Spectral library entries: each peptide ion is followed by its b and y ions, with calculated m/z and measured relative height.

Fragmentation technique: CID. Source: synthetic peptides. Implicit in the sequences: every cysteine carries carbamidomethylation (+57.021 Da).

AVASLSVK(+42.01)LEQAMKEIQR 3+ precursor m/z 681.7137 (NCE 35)
242.150 / 2 "b3"; 329.182 / 1 "b4"; 438.242 / 2 "y7++"; 442.266 / 2 "b5"; 502.271 / 3 "y8++"
529.298 / 2 "b6"; 545.304 / 1 "y4"; 566.793 / 3 "y9++"; 620.351 / 1 "b12++"; 623.335 / 5 "y10++"
628.366 / 1 "b7"; 673.399 / 3 "y5"; 708.387 / 7 "y11++"; 757.922 / 11 "y12++"; 798.472 / 1 "b8"
801.438 / 39 "y13++"; 814.440 / 1 "b15++"; 857.980 / 15 "y14++"; 875.477 / 1 "y7"; 901.496 / 31 "y15++"
937.014 / 100 "y16++"

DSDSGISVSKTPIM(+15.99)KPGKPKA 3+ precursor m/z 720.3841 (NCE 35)
299.190 / 1 "y6++"; 315.203 / 5 "y3"; 318.093 / 2 "b3"; 405.125 / 4 "b4"; 436.755 / 1 "y8++"
443.298 / 1 "y4"; 462.147 / 8 "b5"; 500.319 / 1 "y5"; 539.257 / 4 "b11++"; 541.823 / 6 "y10++"
575.231 / 13 "b6"; 587.783 / 2 "b12++"; 592.347 / 13 "y11++"; 597.372 / 18 "y6"; 644.325 / 5 "b13++"
656.394 / 11 "y12++"; 662.263 / 8 "b7"; 699.911 / 89 "y13++"; 725.467 / 3 "y7"; 749.445 / 13 "y14++"
761.331 / 21 "b8"; 781.890 / 1 "b15++"; 792.961 / 100 "y15++"; 830.417 / 1 "b16++"; 848.363 / 2 "b9"
849.503 / 15 "y16++"; 858.927 / 1 "b17++"; 872.502 / 4 "y8"; 878.013 / 26 "y17++"; 921.529 / 14 "y18++"
922.975 / 12 "b18++"; 976.458 / 1 "b10"; 979.043 / 11 "y19++"; 1077.506 / 4 "b11"; 1082.639 / 5 "y10"
1183.687 / 2 "y11"

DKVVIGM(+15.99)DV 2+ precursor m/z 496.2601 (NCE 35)
233.113 / 7 "y2"; 244.129 / 7 "b2"; 343.198 / 5 "b3"; 380.149 / 4 "y3"; 437.170 / 93 "y4"
437.721 / 19 "b8++"; 442.266 / 53 "b4"; 550.254 / 63 "y5"; 555.350 / 100 "b5"; 612.372 / 2 "b6"
649.323 / 6 "y6"; 748.391 / 25 "y7"; 759.407 / 9 "b7"; 874.434 / 8 "b8"

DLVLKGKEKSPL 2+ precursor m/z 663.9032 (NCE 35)
229.118 / 98 "b2"; 316.187 / 30 "y3"; 328.187 / 53 "b3"; 441.271 / 18 "b4"; 442.266 / 5 "b8++"
443.771 / 15 "y8++"; 444.282 / 17 "y4"; 500.314 / 36 "y9++"; 506.314 / 33 "b9++"; 549.830 / 56 "b10++"
569.366 / 4 "b5"; 573.324 / 12 "y5"; 598.356 / 42 "b11++"; 606.390 / 78 "y11++"; 626.387 / 10 "b6"
701.419 / 9 "y6"; 754.482 / 17 "b7"; 758.441 / 100 "y7"; 883.525 / 26 "b8"; 886.536 / 57 "y8"
999.620 / 37 "y9"; 1011.620 / 85 "b9"; 1098.652 / 74 "b10"

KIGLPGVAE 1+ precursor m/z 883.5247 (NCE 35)
318.166 / 2 "y3"; 375.187 / 1 "y4"; 412.292 / 8 "b4"; 472.240 / 100 "y5"; 509.345 / 4 "b5"
566.366 / 6 "b6"; 585.324 / 8 "y6"; 642.346 / 5 "y7"; 665.434 / 56 "b7"; 736.472 / 66 "b8"
755.430 / 10 "y8"

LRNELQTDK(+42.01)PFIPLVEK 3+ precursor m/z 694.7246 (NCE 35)
244.658 / 2 "y4++"; 276.155 / 3 "y2"; 375.224 / 2 "y3"; 428.238 / 1 "b7++"; 471.787 / 76 "y8++"
485.751 / 3 "b8++"; 513.278 / 2 "b4"; 556.839 / 17 "y9++"; 570.804 / 76 "b9++"; 585.361 / 28 "y5"
614.353 / 4 "y10++"; 619.330 / 5 "b10++"; 626.362 / 5 "b5"; 664.877 / 12 "y11++"; 698.445 / 2 "y6"
728.906 / 4 "y12++"; 749.407 / 19 "b12++"; 754.421 / 9 "b6"; 785.448 / 2 "y13++"; 845.513 / 10 "y7"
854.475 / 1 "b14++"; 855.468 / 4 "b7"; 904.009 / 9 "b15++"; 942.566 / 100 "y8"; 968.531 / 4 "b16++"
970.495 / 8 "b8"; 985.041 / 4 "y16++"; 1112.671 / 5 "y9"; 1140.601 / 30 "b9"; 1227.698 / 1 "y10"

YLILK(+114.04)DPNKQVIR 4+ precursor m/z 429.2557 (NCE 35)
175.119 / 2 "y1"; 277.155 / 24 "b2"; 285.512 / 8 "y7+++"; 288.203 / 12 "y2"; 322.216 / 2 "y5++"
373.234 / 2 "b5++"; 379.238 / 4 "y6++"; 387.271 / 12 "y3"; 390.239 / 8 "b3"; 400.564 / 6 "b9+++"
404.567 / 13 "y9+++"; 442.261 / 13 "y10+++"; 443.250 / 3 "b10+++"; 476.273 / 2 "b11+++"; 479.274 / 1 "b7++"
479.956 / 100 "y11+++"; 485.277 / 18 "y8++"; 503.323 / 3 "b4"; 515.330 / 7 "y4"; 517.651 / 10 "y12+++"
600.343 / 3 "b9++"; 606.346 / 6 "y9++"; 643.425 / 5 "y5"; 662.888 / 5 "y10++"; 664.372 / 9 "b10++"
860.488 / 2 "b6"

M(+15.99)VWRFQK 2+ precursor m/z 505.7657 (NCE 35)
147.113 / 7 "y1"; 247.111 / 20 "b2"; 382.714 / 13 "y5++"; 422.240 / 20 "y3"; 432.713 / 13 "b6++"
433.190 / 20 "b3"; 578.341 / 20 "y4"; 589.292 / 27 "b4"; 736.360 / 27 "b5"; 764.420 / 100 "y5"
864.419 / 93 "b6"

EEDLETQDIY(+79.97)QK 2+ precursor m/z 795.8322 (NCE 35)
259.092 / 1 "b2"; 275.171 / 3 "y2"; 374.119 / 3 "b3"; 487.203 / 3 "b4"; 488.213 / 1 "y7++"
518.201 / 100 "y3"; 552.734 / 3 "y8++"; 609.276 / 6 "y9++"; 616.246 / 11 "b5"; 631.285 / 16 "y4"
666.790 / 5 "y10++"; 717.294 / 5 "b6"; 731.311 / 17 "y11++"; 746.312 / 58 "y5"; 845.352 / 7 "b7"
874.371 / 5 "y6"; 960.379 / 5 "b8"; 975.418 / 77 "y7"; 1073.463 / 30 "b9"; 1104.461 / 26 "y8"
1217.545 / 5 "y9"; 1316.493 / 5 "b10"; 1332.572 / 6 "y10"; 1444.552 / 4 "b11"

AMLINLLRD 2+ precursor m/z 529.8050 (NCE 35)
203.085 / 10 "b2"; 258.661 / 2 "y4++"; 290.146 / 19 "y2"; 315.682 / 2 "y5++"; 316.169 / 17 "b3"
403.230 / 17 "y3"; 429.253 / 18 "b4"; 463.286 / 100 "b8++"; 494.286 / 7 "y8++"; 516.314 / 10 "y4"
543.296 / 4 "b5"; 630.357 / 36 "y5"; 656.380 / 10 "b6"; 743.441 / 24 "y6"; 769.464 / 12 "b7"
856.525 / 24 "y7"; 925.565 / 2 "b8"

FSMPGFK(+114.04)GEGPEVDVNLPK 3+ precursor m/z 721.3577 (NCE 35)
235.108 / 2 "b2"; 244.166 / 3 "y2"; 357.250 / 1 "y3"; 366.148 / 2 "b3"; 471.293 / 2 "y4"
505.779 / 14 "y9++"; 534.290 / 7 "y10++"; 548.250 / 1 "b9++"; 570.361 / 4 "y5"; 627.322 / 7 "y12++"
667.291 / 3 "b6"; 685.388 / 9 "y6"; 689.808 / 3 "b12++"; 739.343 / 3 "b13++"; 748.391 / 10 "y13++"
784.456 / 6 "y7"; 796.856 / 2 "b14++"; 821.925 / 3 "y14++"; 846.390 / 2 "b15++"; 850.436 / 7 "y15++"
898.963 / 100 "y16++"; 903.412 / 3 "b16++"; 909.429 / 4 "b7"; 913.499 / 2 "y8"; 959.954 / 2 "b17++"
964.483 / 8 "y17++"; 966.450 / 2 "b8"; 1008.480 / 5 "b18++"; 1010.552 / 4 "y9"; 1067.573 / 3 "y10"
1095.493 / 3 "b9"; 1152.514 / 3 "b10"

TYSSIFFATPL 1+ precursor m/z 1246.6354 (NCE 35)
548.308 / 5 "y5"; 695.376 / 5 "y6"; 699.335 / 2 "b6"; 808.460 / 2 "y7"; 846.403 / 5 "b7"
895.492 / 13 "y8"; 917.440 / 8 "b8"; 982.524 / 100 "y9"; 1018.488 / 53 "b9"; 1115.541 / 2 "b10"
1145.588 / 1 "y10"

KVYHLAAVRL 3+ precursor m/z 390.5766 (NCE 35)
265.176 / 14 "y5++"; 321.192 / 24 "b5++"; 321.719 / 34 "y6++"; 356.711 / 41 "b6++"; 458.309 / 72 "y4"
471.780 / 34 "y8++"; 521.314 / 52 "y9++"; 528.293 / 48 "b4"; 529.346 / 100 "y5"; 642.430 / 10 "y6"

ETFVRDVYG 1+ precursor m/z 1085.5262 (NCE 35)
378.166 / 3 "b3"; 453.198 / 1 "y4"; 609.299 / 5 "y5"; 633.336 / 17 "b5"; 708.367 / 4 "y6"
748.362 / 42 "b6"; 847.431 / 14 "b7"; 855.436 / 9 "y7"; 956.484 / 100 "y8"; 1010.494 / 36 "b8"